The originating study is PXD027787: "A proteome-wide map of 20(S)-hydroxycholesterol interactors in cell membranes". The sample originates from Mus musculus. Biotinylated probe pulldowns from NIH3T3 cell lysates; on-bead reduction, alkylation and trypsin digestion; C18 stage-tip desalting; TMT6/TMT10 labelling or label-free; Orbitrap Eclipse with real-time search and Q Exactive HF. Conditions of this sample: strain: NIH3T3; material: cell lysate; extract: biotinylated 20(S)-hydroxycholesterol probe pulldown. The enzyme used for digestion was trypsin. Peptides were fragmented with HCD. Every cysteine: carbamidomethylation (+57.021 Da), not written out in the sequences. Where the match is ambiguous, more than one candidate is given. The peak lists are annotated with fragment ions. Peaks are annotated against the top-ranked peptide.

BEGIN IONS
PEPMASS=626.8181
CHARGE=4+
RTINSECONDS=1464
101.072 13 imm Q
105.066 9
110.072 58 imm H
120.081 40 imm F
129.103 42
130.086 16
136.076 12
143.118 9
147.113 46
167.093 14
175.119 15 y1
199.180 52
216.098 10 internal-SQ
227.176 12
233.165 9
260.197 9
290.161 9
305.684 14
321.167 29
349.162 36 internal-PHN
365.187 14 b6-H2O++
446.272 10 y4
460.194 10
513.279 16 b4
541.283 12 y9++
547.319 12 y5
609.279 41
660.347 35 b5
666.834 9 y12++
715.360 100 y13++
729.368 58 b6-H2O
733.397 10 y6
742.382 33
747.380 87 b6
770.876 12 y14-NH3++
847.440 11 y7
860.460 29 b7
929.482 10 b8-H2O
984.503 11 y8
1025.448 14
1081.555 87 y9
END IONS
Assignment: RQEVFSLSQPGGHPHNWTAISR
Assignment confidence: confident, 99%
Chemical formula: C110H166N36O32; Explained intensity: 65%; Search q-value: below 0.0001; Protein match: Nucleoporin NDC1 (Ndc1, Q8VCB1); Location: 347-368; Species: Mus musculus; Residues the ladder does not order: R1-V4, S8-Q9, G11-H13, A19-S21